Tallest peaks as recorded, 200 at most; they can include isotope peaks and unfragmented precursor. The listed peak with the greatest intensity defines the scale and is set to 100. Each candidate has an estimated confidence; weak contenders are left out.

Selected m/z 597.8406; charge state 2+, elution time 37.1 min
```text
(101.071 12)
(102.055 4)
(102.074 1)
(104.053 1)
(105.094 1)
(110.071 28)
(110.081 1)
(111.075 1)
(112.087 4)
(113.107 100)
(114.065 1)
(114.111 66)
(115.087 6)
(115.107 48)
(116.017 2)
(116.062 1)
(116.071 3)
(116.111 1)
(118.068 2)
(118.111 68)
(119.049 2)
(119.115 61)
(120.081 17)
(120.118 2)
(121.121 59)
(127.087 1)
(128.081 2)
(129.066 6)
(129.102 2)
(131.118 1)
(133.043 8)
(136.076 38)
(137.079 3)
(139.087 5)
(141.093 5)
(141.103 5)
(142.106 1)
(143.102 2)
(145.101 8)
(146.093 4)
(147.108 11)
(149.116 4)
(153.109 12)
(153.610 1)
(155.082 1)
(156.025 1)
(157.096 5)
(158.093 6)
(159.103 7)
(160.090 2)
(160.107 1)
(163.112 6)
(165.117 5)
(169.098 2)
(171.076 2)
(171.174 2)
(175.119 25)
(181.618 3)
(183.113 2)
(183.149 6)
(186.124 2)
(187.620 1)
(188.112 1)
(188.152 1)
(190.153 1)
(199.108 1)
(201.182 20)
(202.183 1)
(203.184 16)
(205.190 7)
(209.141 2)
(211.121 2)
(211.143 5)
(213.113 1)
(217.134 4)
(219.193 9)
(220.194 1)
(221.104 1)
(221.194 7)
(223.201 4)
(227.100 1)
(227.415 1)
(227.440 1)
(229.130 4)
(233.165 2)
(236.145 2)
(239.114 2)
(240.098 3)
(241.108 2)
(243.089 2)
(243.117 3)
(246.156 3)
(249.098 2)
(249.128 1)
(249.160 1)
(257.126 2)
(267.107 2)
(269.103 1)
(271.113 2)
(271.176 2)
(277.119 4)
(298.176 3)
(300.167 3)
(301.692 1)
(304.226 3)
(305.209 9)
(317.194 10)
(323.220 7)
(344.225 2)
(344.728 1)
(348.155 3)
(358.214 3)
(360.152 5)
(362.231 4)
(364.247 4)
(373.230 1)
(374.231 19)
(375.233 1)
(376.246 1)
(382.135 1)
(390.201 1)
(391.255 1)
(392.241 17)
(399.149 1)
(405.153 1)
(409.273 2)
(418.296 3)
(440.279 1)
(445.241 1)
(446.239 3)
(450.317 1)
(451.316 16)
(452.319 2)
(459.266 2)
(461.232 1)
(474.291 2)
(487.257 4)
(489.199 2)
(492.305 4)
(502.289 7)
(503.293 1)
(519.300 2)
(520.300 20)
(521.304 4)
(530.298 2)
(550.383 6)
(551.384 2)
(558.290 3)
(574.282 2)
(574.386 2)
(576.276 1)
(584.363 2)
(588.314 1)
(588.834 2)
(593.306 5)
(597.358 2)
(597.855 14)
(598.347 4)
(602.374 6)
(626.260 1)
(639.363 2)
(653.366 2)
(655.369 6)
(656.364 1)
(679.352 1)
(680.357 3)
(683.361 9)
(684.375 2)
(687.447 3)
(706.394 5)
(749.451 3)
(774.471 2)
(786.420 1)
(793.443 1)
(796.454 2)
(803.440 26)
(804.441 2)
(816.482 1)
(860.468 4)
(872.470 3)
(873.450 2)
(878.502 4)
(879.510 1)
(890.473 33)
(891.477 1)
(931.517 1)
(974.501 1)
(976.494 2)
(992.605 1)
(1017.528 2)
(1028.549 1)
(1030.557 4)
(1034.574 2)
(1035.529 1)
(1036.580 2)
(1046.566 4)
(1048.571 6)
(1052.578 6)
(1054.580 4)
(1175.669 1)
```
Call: (+304.21)-SPLFEAAR
Match confidence: 99%
Not ruled out: none in contention
PTMs: an iTRAQ 8-plex tag on the N-terminus
Elemental formula: C47[13C]7H87N14[15N]O15
Theoretical neutral mass: 1193.6711 Da
Matched intensity: 45%
Cleavages seen: 7 of 7
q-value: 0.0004
Neutral mass: 1193.667 Da
Residues the ladder does not order: none
Peak identities:
175.119 y1 +R
246.156 y2 +A
317.194 y3 +A
446.239 y4 +E
593.306 y5 +F
706.394 y6 +L
803.440 y7 +P
392.241 b1 +(+304.21)-S
602.374 b3 +PL
749.451 b4 +F
878.502 b5 +E
158.093 y1-NH3
229.130 y2-NH3
300.167 y3-NH3
576.276 y5-NH3
786.420 y7-NH3
584.363 b3-H2O
860.468 b5-H2O
931.517 b6-H2O
364.247 a1
574.386 a3
588.834 prec-H2O^2
102.055 Imm-E
112.087 Imm-R-NH3
113.107 reporter ion
114.111 reporter ion
115.107 reporter ion
116.111 reporter ion
118.111 reporter ion
119.115 reporter ion
120.118 reporter ion
121.121 reporter ion
804.441 y7 isotope
879.510 b5 isotope

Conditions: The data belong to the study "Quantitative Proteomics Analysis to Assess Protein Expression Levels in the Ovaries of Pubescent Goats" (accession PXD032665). The analysed material came from Capra hircus. Sample conditions: strain: Anhui white goat; material: ovary; itraq mix: prepubertal and pubertal ovaries. Proteins were subjected to digestion with trypsin. The data come from Q Exactive HF.